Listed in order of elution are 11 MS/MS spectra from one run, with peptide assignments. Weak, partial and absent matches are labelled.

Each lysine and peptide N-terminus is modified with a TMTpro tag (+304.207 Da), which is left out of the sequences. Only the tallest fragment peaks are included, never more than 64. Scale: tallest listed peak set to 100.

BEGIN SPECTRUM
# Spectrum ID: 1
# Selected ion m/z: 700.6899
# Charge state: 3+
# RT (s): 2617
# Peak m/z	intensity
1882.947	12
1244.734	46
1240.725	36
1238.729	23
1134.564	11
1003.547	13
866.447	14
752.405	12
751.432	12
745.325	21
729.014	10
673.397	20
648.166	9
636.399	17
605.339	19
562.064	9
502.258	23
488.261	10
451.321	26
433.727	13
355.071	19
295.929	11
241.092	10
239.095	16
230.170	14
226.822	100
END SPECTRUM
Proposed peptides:
1) YHFNHMGSAN(deam)GQK: 90%
Modified residues: deamidation on N10; Precursor mass error: -1.2 ppm; Share of listed intensity explained: 28%; Bonds covered: 8 of 12; Source protein: ABC-type transporter involved in lipoprotein release (lolE, Q6MIL7); Order taken from the database: Y1-H2, G7-A9, G11-Q12
What each peak is: 433.727 is b4^2, 451.321 is y1, 502.258 is b5^2, 605.339 is b2, 636.399 is y3, 751.432 is y4, 752.405 is b3, 866.447 is b4, 1134.564 is b6

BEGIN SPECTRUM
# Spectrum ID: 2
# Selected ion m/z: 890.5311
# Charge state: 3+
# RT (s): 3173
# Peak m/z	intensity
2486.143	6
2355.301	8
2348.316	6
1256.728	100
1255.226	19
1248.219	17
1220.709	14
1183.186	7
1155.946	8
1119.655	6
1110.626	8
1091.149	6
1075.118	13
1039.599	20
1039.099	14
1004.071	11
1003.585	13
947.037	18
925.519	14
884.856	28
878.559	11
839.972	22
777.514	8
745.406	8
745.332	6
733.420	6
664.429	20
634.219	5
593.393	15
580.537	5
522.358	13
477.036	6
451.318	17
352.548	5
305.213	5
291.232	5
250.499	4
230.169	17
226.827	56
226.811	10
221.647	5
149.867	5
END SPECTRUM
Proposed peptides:
1) TGRNPQ(deam)TGKEITIAAAK: 85%
2) TGRN(deam)PQTGKEITIAAAK: 5%
Too few site-determining ions to place the modification firmly.
Modified residues: deamidation on Q6; Precursor mass error: +0.8 ppm; Share of listed intensity explained: 35%; Bonds covered: 8 of 16; Order taken from the database: T1-N4, P5-E10
What each peak is for the first candidate: 305.213 is cleaved tag, 451.318 is y1, 522.358 is y2, 593.393 is y3, 664.429 is y4, 733.420 is b4, 777.514 is y5, 839.972 is b10^2, 878.559 is y6, 884.856 is precursor-NH3^3, 947.037 is b12^2, 1003.585 is b13^2, 1039.099 is b14^2, 1039.599 is b14^2 iso1

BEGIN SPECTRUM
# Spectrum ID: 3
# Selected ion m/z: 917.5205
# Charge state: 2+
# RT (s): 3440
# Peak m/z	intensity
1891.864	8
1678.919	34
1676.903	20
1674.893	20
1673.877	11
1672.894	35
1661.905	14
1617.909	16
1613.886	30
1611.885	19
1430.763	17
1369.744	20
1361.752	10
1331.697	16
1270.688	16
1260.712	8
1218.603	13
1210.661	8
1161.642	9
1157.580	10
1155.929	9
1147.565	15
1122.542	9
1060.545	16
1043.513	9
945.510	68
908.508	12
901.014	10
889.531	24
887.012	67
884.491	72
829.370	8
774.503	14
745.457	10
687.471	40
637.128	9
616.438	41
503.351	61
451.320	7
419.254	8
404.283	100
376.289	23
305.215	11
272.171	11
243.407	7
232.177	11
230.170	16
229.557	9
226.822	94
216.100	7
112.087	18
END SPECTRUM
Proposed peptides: no peptide assigned

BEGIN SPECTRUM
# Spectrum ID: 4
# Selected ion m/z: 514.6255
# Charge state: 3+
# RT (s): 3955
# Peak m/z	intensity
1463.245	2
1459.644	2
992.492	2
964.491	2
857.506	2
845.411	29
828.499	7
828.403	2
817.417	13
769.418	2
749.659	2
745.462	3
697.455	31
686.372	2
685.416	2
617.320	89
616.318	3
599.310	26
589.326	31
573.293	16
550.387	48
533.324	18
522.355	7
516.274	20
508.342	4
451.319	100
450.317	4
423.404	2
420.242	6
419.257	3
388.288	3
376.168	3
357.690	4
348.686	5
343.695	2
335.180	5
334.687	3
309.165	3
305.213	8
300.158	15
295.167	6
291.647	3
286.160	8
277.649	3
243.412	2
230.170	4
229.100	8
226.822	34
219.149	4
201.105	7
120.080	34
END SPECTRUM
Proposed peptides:
1) D(-h2o)NTPMFVK: 30%
2) DNT(-h2o)PMFVK: 20%
3) other: 50%
Too few site-determining ions to place the modification firmly.
What each peak is for the first candidate: 120.080 is immonium F, 201.105 is int(PM-CO), 229.100 is int(PM), 305.213 is cleaved tag, 376.168 is int(PMF), 451.319 is y1, 516.274 is b2, 550.387 is y2, 589.326 is a3, 599.310 is b3-H2O, 617.320 is b3, 697.455 is y3, 817.417 is a5, 828.499 is y4, 845.411 is b5

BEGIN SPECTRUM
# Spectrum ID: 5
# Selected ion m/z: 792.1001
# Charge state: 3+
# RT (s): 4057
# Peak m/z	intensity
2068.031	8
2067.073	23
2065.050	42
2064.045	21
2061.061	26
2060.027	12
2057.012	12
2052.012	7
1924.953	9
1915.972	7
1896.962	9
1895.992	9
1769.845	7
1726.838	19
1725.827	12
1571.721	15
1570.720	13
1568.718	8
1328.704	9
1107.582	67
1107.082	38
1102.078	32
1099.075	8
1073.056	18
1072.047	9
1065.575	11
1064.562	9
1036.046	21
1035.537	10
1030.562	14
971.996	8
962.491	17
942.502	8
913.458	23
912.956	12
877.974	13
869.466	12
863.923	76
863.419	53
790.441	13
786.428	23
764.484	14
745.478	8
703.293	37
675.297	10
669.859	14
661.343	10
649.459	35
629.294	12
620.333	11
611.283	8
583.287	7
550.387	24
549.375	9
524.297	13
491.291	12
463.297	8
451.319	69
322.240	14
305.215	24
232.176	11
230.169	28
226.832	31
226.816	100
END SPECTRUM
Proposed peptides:
1) WEGITRP(ox)YSAEDVVK: 70%
2) other: 30%
What each peak is: 305.215 is cleaved tag, 451.319 is y1, 463.297 is a1, 491.291 is b1, 524.297 is b6^2, 550.387 is y2, 620.333 is b2, 649.459 is y3, 764.484 is y4, 786.428 is precursor-NH3^3, 790.441 is b4, 863.419 is b12^2, 863.923 is b12^2 iso1, 869.466 is y13-NH3^2, 877.974 is y13^2, 912.956 is b13^2, 913.458 is b13^2 iso1, 942.502 is y14^2, 962.491 is b14^2, 1030.562 is b6-NH3, 1725.827 is b12, 1726.838 is b12 iso1

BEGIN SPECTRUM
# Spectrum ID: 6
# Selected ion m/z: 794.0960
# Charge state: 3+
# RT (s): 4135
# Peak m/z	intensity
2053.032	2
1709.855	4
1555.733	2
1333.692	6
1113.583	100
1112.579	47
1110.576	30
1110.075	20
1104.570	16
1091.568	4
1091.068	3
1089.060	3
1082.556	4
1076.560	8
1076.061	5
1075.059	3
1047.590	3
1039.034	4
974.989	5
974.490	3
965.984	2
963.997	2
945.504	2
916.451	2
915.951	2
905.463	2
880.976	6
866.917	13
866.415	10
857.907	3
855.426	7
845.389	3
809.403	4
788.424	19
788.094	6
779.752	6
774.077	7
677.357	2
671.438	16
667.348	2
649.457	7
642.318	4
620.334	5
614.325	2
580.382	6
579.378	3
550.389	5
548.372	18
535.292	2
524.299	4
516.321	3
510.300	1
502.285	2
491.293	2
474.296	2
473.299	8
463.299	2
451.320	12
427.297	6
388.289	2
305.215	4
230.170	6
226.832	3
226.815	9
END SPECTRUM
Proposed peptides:
1) WEGITRPYSAEDVVK plus a sodium ion in place of a proton (+21.982 Da), site not determined: 90%
What each peak is: 305.215 is cleaved tag, 451.320 is y1, 463.299 is a1, 491.293 is b1, 524.299 is b6^2, 550.389 is y2, 620.334 is b2, 649.457 is y3, 667.348 is y9^2, 677.357 is b3, 788.094 is precursor-H2O^3, 788.424 is precursor-NH3^3, 857.907 is b12-NH3^2, 866.415 is b12^2, 866.917 is b12^2 iso1, 880.976 is y13^2, 915.951 is b13^2, 916.451 is b13^2 iso1, 945.504 is y14^2, 1047.590 is b6, 1333.692 is y9

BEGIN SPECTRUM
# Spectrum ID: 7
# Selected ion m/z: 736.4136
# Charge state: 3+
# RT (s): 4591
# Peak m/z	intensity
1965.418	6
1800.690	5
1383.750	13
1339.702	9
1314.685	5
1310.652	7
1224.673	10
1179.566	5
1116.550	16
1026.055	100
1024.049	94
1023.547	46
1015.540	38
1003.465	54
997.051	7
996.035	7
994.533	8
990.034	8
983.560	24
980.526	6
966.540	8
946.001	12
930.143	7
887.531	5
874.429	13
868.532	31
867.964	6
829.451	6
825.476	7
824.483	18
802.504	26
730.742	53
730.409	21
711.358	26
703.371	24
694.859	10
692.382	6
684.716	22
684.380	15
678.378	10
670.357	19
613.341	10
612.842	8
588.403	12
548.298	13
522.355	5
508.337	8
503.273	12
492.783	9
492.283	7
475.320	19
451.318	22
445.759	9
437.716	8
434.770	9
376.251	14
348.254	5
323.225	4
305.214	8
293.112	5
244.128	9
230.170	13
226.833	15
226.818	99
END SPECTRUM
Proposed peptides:
1) AVLVDSVVDDKFNR + a sodium ion in place of a proton (+21.982 Da) (site open): 40%
2) other: 60%
What each peak is: 305.214 is cleaved tag, 348.254 is a1, 376.251 is b1, 434.770 is y4^2, 475.320 is b2, 492.283 is y5^2, 588.403 is b3, 692.382 is y9^2, 730.409 is precursor-H2O^3, 730.742 is precursor-NH3^3, 824.483 is b5, 868.532 is y4, 966.540 is y5-NH3, 983.560 is y5, 1224.673 is b9, 1339.702 is b10, 1383.750 is y9

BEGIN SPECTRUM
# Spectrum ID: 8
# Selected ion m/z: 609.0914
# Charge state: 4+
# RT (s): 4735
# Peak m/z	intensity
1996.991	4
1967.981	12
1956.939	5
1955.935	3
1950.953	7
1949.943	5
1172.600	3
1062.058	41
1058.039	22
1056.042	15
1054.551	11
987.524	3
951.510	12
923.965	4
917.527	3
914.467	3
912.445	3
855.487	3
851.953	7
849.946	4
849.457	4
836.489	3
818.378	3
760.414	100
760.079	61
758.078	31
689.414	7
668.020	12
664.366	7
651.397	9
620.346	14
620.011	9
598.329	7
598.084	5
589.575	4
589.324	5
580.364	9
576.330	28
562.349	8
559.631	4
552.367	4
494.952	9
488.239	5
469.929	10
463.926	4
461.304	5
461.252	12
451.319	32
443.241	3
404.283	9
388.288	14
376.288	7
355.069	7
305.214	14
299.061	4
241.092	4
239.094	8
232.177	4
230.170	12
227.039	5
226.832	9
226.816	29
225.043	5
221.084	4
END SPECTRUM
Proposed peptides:
1) VGDLFDKETFAEK with a sodium ion in place of a proton (+21.982 Da) (unlocalised): 90%
What each peak is: 305.214 is cleaved tag, 376.288 is a1, 404.283 is b1, 451.319 is y1, 461.304 is b2, 494.952 is y7^3, 562.349 is y2-H2O, 576.330 is b3, 580.364 is y2, 620.011 is y10^3, 620.346 is y10^3 iso1, 651.397 is y3, 689.414 is b4, 836.489 is b5, 951.510 is b6

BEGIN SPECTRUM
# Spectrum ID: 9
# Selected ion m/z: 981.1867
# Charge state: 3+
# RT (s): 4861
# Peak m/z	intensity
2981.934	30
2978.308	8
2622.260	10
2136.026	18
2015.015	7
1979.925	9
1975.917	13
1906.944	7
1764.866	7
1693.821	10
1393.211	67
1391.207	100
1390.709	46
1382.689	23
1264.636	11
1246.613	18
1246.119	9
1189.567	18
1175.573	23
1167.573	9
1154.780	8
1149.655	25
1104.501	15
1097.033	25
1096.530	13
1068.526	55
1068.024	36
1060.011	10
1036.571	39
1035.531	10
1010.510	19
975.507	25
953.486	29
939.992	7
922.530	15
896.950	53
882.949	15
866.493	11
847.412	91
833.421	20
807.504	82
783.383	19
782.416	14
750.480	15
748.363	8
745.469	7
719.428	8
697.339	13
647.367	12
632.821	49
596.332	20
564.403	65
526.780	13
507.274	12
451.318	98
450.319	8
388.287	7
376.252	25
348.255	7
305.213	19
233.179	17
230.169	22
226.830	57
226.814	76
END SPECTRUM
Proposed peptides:
1) AGYWNRPDETAQVLNDGWLK: 99%
Modified residues: only the fixed ones; Precursor mass error: +0.1 ppm; Share of listed intensity explained: 57%; Bonds covered: 15 of 19; Source protein: Long-chain-fatty-acid--CoA ligase (fadD, Q6MM42); Order taken from the database: G2-Y3, N5-R6, P7-D8, T10-A11
What each peak is: 305.213 is cleaved tag, 348.255 is a1, 376.252 is b1, 451.318 is y1, 526.780 is b6^2, 564.403 is y2, 596.332 is b3, 632.821 is b8^2, 697.339 is b9^2, 750.480 is y3, 782.416 is b4, 783.383 is b11^2, 807.504 is y4, 847.412 is b12^2, 896.950 is b13^2, 922.530 is y5, 953.486 is b14^2, 975.507 is precursor-NH3^3, 1010.510 is b15^2, 1035.531 is b6-NH3, 1036.571 is y6, 1068.024 is b16^2, 1068.526 is b16^2 iso1, 1096.530 is b17^2, 1097.033 is b17^2 iso1, 1149.655 is y7, 1189.567 is b18^2, 1246.119 is b19^2, 1246.613 is b8-H2O, 1264.636 is b8, 1693.821 is b12

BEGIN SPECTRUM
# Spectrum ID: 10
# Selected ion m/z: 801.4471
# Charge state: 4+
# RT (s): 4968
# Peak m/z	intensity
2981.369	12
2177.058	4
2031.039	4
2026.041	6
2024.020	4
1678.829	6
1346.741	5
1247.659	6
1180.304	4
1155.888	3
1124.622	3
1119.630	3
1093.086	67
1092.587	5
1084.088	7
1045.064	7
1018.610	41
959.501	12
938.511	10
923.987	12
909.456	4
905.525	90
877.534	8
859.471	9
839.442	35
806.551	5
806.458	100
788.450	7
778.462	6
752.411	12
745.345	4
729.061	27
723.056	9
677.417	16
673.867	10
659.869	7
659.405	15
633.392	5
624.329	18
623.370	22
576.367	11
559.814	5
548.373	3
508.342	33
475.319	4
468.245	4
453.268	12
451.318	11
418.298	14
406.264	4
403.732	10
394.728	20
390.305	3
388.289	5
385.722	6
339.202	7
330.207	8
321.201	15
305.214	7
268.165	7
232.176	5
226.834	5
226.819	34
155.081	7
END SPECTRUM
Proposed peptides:
1) IGTTEVIPGLAEKW(diox)EVSEDGK: 85%
2) other: 15%
Modified residues: dioxidation on W14; Precursor mass error: +0.1 ppm; Share of listed intensity explained: 71%; Bonds covered: 16 of 20; Order taken from the database: P8-L10, K13-E15
What each peak is: 155.081 is int(PG), 268.165 is int(IPG), 305.214 is cleaved tag, 339.202 is int(PGLA), 390.305 is a1, 418.298 is b1, 451.318 is y1, 468.245 is int(PGLAE), 475.319 is b2, 508.342 is y2, 548.373 is a3, 576.367 is b3, 623.370 is y3, 633.392 is int(AEK), 659.405 is b4-H2O, 677.417 is b4, 729.061 is y14^3, 752.411 is y4, 778.462 is a5, 788.450 is b5-H2O, 806.458 is b5, 839.442 is y5, 859.471 is y9^2, 877.534 is a6, 905.525 is b6, 923.987 is y10^2, 938.511 is y6, 959.501 is y11^2, 1018.610 is b7, 1084.088 is y14-H2O^2, 1093.086 is y14^2, 1124.622 is b15-NH3^2

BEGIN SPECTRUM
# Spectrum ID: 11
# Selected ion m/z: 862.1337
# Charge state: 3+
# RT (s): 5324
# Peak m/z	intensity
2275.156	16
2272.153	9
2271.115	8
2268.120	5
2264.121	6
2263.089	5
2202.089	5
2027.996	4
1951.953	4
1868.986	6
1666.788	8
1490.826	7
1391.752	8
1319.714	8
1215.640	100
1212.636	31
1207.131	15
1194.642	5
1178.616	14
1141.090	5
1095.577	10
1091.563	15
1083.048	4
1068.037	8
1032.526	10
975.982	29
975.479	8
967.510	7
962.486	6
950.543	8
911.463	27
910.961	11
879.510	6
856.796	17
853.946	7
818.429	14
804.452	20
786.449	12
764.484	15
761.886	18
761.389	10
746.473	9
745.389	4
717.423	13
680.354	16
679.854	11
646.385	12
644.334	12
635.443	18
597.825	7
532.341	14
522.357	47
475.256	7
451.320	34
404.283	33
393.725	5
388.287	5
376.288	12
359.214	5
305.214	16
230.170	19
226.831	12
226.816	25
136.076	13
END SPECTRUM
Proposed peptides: unassigned

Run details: Proteolysis was carried out with trypsin. Instrument for these spectra: Orbitrap Fusion Lumos.